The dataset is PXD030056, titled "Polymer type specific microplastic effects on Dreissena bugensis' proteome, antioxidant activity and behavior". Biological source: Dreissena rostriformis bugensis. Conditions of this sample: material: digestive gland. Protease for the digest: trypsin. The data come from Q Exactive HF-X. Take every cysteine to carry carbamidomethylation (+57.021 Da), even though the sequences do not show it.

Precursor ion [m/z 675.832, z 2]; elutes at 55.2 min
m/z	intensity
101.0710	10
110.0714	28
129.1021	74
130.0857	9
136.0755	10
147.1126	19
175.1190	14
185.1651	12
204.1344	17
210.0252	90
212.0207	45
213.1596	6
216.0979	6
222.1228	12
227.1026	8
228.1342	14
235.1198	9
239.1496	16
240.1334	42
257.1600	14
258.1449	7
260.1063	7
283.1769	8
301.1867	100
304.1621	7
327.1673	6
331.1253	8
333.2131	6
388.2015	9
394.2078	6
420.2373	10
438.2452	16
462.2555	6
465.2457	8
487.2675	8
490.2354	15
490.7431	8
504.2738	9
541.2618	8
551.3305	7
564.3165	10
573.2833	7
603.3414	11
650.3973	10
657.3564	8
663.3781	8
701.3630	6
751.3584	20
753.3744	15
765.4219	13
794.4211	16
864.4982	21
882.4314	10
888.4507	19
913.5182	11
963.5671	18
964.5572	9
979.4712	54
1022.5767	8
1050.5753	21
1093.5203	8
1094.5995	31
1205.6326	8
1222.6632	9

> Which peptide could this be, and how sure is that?
GSLNPEYQESVK - 0.99

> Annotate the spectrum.
imm(Q)	101.07
y1-H2O	129.10
y1-NH3	130.09
imm(Y)	136.08
y1	147.11
b3-H2O	240.13
b3	258.14
y3	333.21
y4	462.26
y8 2+	490.24
y5-NH3	573.28
y6	753.37
y8	979.47
y9	1093.52
Another precursor seems to contribute: KQMVVDVLHPGK (2+), giving y2 204.13, b2 257.16, y3 301.19, b3 388.20, y4 438.25, b4 487.27, y5 551.33, y6 650.40, b6 701.36, y7 765.42, y8 864.50, b8 913.52, y9 963.57, b9 1050.58, y10 1094.60, y11 1222.66